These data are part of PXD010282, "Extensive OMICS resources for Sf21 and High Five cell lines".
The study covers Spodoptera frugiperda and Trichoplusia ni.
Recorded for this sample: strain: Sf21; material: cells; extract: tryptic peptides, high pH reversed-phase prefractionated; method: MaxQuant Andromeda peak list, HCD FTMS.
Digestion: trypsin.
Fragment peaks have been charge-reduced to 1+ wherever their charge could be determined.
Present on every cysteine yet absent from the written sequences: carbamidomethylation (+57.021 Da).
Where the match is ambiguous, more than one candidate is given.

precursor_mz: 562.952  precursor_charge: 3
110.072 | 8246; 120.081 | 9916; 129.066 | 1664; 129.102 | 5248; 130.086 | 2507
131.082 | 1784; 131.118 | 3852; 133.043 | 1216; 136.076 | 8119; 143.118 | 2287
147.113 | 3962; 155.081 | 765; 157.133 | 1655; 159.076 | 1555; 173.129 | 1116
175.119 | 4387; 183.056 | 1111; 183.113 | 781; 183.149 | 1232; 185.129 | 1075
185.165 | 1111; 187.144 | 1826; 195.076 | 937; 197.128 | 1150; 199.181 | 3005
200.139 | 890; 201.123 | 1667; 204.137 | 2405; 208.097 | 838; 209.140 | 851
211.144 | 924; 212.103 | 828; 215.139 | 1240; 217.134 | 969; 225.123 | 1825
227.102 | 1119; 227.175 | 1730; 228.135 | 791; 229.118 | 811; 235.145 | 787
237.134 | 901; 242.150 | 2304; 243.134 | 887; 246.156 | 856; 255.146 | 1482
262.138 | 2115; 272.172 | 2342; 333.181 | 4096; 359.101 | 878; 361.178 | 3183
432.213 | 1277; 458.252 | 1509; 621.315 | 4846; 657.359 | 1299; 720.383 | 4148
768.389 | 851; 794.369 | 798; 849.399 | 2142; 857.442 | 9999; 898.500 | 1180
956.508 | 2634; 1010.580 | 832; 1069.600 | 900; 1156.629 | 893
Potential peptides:
- LQECSLVHVYWPR | very strong
Formula: C77H115N21O20S
Calculated mass: 1685.8348 Da
Matched intensity: 39%
Neutral mass: 1685.834 Da
Order not shown by the fragments: L1-Q2, E3-C4
Peaks accounted for: 175.119 -> y1, 272.172 -> y2, 458.252 -> y3, 621.315 -> y4, 720.383 -> y5, 857.442 -> y6, 956.508 -> y7, 1069.600 -> y8, 1156.629 -> y9, 242.150 -> b2, 255.146 -> y2-NH3, 225.123 -> b2-NH3, 110.072 -> immonium H, 133.043 -> immonium C(cam), 136.076 -> immonium Y